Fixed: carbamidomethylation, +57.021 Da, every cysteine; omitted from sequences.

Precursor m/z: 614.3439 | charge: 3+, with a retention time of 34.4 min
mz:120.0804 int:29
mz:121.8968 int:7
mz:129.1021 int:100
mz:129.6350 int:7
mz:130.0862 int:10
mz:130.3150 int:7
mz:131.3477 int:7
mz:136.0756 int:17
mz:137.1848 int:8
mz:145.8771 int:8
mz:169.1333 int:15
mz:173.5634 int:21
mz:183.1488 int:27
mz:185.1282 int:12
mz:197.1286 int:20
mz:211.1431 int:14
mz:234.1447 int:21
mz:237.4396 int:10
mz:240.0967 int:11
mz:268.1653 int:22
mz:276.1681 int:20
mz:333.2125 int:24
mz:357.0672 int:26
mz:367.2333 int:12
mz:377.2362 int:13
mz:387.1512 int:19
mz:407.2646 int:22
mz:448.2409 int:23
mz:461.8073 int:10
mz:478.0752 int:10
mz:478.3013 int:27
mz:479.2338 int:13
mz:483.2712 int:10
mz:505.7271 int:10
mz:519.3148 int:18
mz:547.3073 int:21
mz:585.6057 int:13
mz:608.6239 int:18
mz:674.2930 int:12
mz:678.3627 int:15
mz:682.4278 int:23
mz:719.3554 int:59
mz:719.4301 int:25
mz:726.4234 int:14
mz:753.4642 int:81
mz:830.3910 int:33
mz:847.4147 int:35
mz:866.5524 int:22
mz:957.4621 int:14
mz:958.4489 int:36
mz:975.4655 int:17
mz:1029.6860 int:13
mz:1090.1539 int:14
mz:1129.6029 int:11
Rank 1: FKPLPVAIQQGDVDVSK (99%)
Modified residues: none | Molecular formula: C84H137N21O25 | Calculated monoisotopic mass: 1840.0094 Da | Mass error: +0.2 ppm | Matched intensity: 71% | Backbone bonds with an ion: 11 of 16 | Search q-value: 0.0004
Labelled peaks:
ion	m/z
imm(F)	120.0804
y1-18	129.1021
y1-17	130.0862
internal PV-28	169.1333
internal PL-28	183.1488
internal AI	185.1282
internal PV	197.1286
internal PL	211.1431
y2	234.1447
internal PVA	268.1653
b2	276.1681
y3	333.2125
b7^2+	377.2362
internal GDVD	387.1512
internal PLPV	407.2646
y4	448.2409
internal PLPVA	478.3013
y9-18^2+	479.2338
y5	547.3073
y13^2+	678.3627
b6	682.4278
y7	719.3554
b7	753.4642
y8-17	830.3910
y8	847.4147
b8	866.5524
y9-18	957.4621
y9-17	958.4489
y9	975.4655

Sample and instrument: The proteins had been digested by trypsin. MS used: Orbitrap Fusion.